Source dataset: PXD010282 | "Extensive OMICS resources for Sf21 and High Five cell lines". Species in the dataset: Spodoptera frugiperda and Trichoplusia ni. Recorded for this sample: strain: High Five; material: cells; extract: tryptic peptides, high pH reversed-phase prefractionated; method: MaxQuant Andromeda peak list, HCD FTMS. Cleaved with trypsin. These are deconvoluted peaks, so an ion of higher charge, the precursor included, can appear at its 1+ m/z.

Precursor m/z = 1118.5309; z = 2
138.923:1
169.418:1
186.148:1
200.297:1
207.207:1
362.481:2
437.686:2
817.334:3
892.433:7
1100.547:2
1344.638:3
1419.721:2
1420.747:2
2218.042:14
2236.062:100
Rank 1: ERETEGDLVLSDMGEGVPFR [low]
Peak identities:
mz,ion
817.33,b7
892.43,y8
1344.64,b12
1419.72,y13
2236.06,precursor